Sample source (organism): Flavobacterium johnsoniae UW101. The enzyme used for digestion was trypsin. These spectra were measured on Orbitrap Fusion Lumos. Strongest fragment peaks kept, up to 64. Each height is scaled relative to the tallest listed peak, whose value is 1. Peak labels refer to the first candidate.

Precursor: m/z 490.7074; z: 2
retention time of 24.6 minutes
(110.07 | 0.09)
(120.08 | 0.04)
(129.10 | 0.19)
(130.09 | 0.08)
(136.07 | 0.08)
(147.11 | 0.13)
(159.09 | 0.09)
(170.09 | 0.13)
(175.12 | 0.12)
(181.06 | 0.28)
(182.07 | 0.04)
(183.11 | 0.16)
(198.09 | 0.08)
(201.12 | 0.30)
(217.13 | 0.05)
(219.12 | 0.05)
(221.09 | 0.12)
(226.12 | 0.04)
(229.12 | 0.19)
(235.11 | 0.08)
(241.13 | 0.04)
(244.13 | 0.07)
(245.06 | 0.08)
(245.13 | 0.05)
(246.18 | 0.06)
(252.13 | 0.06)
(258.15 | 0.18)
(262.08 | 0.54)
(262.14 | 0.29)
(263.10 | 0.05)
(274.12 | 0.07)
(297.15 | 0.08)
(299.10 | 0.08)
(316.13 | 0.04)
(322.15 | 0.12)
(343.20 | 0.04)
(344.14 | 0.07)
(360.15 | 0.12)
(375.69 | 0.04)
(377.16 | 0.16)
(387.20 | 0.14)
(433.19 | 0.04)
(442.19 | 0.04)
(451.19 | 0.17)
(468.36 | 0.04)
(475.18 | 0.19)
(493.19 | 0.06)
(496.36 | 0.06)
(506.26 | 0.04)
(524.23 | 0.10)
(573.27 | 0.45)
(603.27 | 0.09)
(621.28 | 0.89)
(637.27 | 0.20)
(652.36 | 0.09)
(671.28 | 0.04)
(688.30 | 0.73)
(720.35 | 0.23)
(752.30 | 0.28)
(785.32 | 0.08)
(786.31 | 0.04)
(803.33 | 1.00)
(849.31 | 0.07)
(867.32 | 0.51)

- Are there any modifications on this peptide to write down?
  Yes, the peptide bears oxidation on M6.

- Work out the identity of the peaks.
  175.12	y1 +R
322.15	y2 +M[+15.9949]
451.19	y3 +E
637.27	y4 +W
752.30	y5 +D
867.32	y6 +D
229.12	b2 +ID
344.14	b3 +D
258.15	y2-CH4SO
387.20	y3-CH4SO
433.19	y3-H2O
573.27	y4-CH4SO
688.30	y5-CH4SO
803.33	y6-CH4SO
849.31	y6-H2O
201.12	a2
159.09	imm. W

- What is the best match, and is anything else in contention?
  #1 IDDWEM[+15.9949]R 0.99

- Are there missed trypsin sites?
  No.

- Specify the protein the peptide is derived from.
  Enoyl-[acyl-carrier-protein] reductase [NADH] (fabV, A5FE91), residues 331 to 337.